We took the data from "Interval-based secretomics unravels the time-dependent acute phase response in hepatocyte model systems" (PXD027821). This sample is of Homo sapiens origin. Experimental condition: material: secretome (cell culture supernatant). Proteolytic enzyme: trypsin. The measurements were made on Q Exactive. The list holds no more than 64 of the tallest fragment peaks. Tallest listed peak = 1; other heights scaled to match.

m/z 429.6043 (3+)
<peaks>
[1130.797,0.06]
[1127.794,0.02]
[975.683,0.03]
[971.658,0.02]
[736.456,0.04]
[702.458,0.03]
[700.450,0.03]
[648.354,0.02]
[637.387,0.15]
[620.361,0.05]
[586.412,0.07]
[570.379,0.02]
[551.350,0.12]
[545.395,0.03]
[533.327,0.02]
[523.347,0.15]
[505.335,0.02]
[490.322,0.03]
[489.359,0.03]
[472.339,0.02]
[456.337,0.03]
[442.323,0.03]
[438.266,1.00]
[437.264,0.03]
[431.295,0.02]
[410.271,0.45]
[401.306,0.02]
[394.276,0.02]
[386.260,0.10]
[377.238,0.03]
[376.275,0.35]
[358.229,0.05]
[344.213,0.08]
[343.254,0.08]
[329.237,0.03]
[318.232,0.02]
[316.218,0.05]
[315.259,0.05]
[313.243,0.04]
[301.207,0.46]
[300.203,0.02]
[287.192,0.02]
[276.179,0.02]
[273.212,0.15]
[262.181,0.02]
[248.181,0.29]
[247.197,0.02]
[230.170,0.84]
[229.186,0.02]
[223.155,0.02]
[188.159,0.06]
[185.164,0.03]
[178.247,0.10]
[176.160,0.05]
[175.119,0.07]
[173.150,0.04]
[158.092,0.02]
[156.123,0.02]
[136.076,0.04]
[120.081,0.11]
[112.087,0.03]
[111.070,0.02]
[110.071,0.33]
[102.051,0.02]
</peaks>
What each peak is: 376.28 -> y1 +K(tmt), 523.35 -> y2 +F, 637.39 -> y3 +N, 736.46 -> y4 +V, 437.26 -> y5++ +H, 301.21 -> b1 +(tmt)-A, 551.35 -> b3 +LH, 276.18 -> b3++, 505.34 -> y2-H2O, 620.36 -> y3-NH3, 273.21 -> a1, 110.07 -> immonium H, 120.08 -> immonium F, 230.17 -> cleaved tag
Sequences that fit:
  (tmt)-ALHVNFK(tmt) (prob. 99%)
Mods: a TMT 6/10/11-plex tag on the N-terminus and a TMT 6/10/11-plex tag on K7; Chemical formula: C55[13C]8H101N13[15N]2O13; Calculated monoisotopic mass: 1285.7912 Da; Precursor mass error: -0.1 ppm; Matched intensity: 45%; Bond coverage: 6 of 6; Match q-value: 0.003; Protein: Growth/differentiation factor 5 (GDF5, P43026); Location: 404-410; Observed mass: 1285.791 Da